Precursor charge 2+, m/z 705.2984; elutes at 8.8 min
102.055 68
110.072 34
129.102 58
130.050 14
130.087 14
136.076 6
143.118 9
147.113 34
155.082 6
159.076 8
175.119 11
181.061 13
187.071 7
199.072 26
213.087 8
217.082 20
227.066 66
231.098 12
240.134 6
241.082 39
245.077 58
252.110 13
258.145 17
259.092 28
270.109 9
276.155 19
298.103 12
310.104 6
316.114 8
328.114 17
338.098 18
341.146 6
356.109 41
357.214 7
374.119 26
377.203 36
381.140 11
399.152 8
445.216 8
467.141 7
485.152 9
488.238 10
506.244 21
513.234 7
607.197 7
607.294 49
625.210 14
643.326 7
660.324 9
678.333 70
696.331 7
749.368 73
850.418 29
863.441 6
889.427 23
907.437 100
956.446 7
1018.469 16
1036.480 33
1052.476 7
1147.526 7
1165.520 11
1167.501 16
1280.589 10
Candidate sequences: {"EDEEGTAATETEK": "high"}
Monoisotopic mass: 1408.5842 Da
Intensity explained: 76%
Backbone bonds with an ion: 11 of 12
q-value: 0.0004
Fragment matches: 907.437 = y9, 749.368 = y7, 678.333 = y6, 102.055 = a1, 227.066 = b2-18, 129.102 = y1-18, 245.077 = b2, 607.294 = y5, 356.109 = b3-18, 241.082 = internal-EE-18, 377.203 = y3, 147.113 = y1, 1036.480 = y10, 850.418 = y8, 259.092 = internal-EE, 374.119 = b3, 889.427 = y9-18, 506.244 = y4, 217.082 = a2, 276.155 = y2, 258.145 = y2-18, 1018.469 = y10-18, 130.087 = y1-17, 298.103 = internal-EEG-18, 231.098 = internal-TE, 1165.520 = y11, 488.238 = y4-18, 485.152 = b4-18, 660.324 = y6-18, 445.216 = y9-18^2, 213.087 = internal-TE-18, 316.114 = internal-EEG, 159.076 = internal-GT, 187.071 = internal-EG

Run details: Sample origin: Saccharomyces cerevisiae. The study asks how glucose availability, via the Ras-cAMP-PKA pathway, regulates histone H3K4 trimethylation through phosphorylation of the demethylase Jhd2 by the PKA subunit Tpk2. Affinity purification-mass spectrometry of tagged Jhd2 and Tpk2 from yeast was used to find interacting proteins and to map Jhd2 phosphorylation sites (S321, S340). Sample details: material: affinity-purified protein complexes from cell lysate; medium: YPD rich medium; time: grown to OD600 1.0; extract: anti-FLAG or IgG bead affinity purification, on-bead trypsin digest. Proteins were subjected to digestion with trypsin. MS2 spectra: HCD, acquired on Q Exactive HF.